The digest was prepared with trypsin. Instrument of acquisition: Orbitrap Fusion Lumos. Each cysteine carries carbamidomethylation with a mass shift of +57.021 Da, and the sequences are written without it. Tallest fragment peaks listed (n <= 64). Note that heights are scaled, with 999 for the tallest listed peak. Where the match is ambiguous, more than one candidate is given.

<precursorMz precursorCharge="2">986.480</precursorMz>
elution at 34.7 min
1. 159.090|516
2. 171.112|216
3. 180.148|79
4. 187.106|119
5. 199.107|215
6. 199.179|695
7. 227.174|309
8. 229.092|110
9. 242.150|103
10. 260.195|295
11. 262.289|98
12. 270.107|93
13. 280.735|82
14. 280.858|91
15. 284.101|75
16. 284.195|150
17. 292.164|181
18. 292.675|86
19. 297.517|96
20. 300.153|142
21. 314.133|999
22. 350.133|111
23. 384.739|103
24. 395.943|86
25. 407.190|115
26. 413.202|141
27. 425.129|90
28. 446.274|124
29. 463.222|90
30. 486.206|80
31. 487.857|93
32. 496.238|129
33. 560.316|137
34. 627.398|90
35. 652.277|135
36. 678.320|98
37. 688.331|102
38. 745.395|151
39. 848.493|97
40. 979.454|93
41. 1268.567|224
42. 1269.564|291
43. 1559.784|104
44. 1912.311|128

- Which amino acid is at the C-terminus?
  K, that is, lysine.

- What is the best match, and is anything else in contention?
  IIGEYKDCTFANNWLK
Confidence: near certain

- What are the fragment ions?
  y2 260.195, y3 446.274, y4 560.316, y6 745.395, y10 1268.567, b2 227.174, b3 284.195, b8 979.454, a2 199.179, int. IGE 300.153, int. GEY 350.133, int. YKD 407.190, int. ANNW 486.206, immonium W 159.090, y10 13C 1269.564